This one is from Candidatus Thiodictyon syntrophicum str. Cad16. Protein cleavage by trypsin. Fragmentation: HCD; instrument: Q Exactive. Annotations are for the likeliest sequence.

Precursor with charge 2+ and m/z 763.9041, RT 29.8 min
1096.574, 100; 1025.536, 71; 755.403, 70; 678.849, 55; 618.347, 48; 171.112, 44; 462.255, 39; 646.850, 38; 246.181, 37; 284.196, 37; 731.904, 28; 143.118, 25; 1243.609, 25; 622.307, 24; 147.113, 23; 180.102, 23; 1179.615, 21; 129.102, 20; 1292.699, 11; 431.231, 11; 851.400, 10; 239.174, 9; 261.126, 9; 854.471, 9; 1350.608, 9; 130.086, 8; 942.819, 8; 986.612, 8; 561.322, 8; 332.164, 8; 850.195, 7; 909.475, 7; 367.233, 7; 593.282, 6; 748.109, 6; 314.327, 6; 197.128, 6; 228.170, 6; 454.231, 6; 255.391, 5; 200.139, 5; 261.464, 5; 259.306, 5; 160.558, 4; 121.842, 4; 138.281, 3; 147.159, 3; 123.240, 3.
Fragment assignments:
| m/z | ion |
|---|---|
| 147.113 | y1 +K |
| 246.181 | y2 +V |
| 462.255 | y4 +SE |
| 561.322 | y5 +V |
| 618.347 | y6 +G |
| 755.403 | y7 +H |
| 854.471 | y8 +V |
| 1025.536 | y10 +GN |
| 1096.574 | y11 +A |
| 1243.609 | y12 +M(+15.99) |
| 622.307 | y12++ |
| 678.849 | y13++ +L |
| 171.112 | b2 +AV |
| 284.196 | b3 +L |
| 431.231 | b4 +M(+15.99) |
| 129.102 | y1-H2O |
| 130.086 | y1-NH3 |
| 228.170 | y2-H2O |
| 1179.615 | y12-CH4SO |
| 1292.699 | y13-CH4SO |
| 646.850 | y13-CH4SO++ |
| 367.233 | b4-CH4SO |
| 143.118 | a2 |
| 731.904 | parent-CH4SO++ |
| 261.126 | int(LM(+15.99)) |
| 332.164 | int(LM(+15.99)A) |
Peptide candidates:
1. AVLM(+15.99)AGNVHGVSEVK, probability 0.99
Modifications: oxidation on M4; Molecular formula: C65H111N19O21S; Backbone bonds with an ion: 11 of 14; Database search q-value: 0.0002; Protein match: Potassium binding protein Kbp (THSYN_22290, A0A2K8UCZ6); Taxon: Candidatus Thiodictyon